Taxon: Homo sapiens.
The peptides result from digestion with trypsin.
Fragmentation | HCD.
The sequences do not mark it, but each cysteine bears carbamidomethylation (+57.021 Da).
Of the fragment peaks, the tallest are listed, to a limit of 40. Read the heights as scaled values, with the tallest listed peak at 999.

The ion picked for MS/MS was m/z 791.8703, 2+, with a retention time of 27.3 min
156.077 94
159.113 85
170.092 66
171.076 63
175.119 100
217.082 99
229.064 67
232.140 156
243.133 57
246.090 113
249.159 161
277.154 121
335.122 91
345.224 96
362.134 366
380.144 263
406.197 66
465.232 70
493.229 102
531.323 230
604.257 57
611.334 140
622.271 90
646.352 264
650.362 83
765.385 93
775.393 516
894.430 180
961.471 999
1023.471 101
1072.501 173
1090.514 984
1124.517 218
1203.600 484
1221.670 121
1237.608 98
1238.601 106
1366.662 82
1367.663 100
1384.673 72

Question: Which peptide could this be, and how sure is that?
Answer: {"N(deam)TYLEWEDSVLGR": "99%"}

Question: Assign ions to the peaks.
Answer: 175.119 is y1, 232.140 is y2, 345.224 is y3, 531.323 is y5, 646.352 is y6, 775.393 is y7, 961.471 is y8, 1090.514 is y9, 1203.600 is y10, 1366.662 is y11, 217.082 is b2, 380.144 is b3, 493.229 is b4, 622.271 is b5, 1072.501 is y9-H2O, 362.134 is b3-H2O, 604.257 is b5-H2O, 465.232 is a4, 243.133 is internal LE, 249.159 is internal YL-CO, 277.154 is internal YL, 406.197 is internal YLE, 1367.663 is y11 isotope

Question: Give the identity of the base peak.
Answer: The signal at m/z 961.471 corresponds to y8, namely the last 8 residues (WEDSVLGR), charge 1+.

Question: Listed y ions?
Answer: y1, y2, y3, y5, y6, y7, y8, y9, y10 and y11.